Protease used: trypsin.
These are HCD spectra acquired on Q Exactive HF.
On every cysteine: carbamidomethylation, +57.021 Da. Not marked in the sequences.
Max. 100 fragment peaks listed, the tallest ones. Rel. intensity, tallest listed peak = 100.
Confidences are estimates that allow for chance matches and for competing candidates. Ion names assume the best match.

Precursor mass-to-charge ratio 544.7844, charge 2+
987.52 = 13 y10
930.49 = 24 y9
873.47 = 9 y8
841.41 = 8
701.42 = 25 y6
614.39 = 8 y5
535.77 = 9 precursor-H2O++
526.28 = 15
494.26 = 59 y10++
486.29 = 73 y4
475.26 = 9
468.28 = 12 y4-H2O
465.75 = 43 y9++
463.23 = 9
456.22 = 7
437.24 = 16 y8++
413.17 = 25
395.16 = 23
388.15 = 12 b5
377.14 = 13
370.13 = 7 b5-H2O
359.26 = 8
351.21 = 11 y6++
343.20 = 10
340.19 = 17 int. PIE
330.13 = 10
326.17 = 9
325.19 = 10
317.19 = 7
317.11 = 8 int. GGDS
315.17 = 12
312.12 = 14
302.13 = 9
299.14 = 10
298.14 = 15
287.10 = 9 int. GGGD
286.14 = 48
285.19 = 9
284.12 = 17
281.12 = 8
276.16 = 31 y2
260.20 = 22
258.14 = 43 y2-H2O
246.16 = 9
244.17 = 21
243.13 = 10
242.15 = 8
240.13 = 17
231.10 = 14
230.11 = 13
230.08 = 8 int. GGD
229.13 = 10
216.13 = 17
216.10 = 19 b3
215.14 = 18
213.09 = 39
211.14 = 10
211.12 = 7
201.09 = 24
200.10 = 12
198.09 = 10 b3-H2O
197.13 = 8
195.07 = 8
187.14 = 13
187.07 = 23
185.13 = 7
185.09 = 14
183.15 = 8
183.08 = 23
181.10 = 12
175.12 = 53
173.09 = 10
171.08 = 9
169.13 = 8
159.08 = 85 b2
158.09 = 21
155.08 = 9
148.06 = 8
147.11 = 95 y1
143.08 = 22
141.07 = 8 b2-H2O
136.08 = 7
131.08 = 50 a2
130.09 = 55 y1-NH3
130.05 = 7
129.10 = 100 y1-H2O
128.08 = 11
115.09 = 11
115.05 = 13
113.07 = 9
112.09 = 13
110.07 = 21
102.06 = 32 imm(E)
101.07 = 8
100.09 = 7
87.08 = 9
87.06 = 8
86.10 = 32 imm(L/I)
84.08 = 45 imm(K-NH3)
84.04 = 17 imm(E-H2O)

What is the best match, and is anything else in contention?
  TGGGDSKPIEK, 0.99

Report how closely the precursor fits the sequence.
theoretical_mz=544.7828; error=+3.0 ppm.

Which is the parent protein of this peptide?
ADP/ATP translocase (ant-1.3, G5EFW8, Caenorhabditis elegans), residues 2 to 12.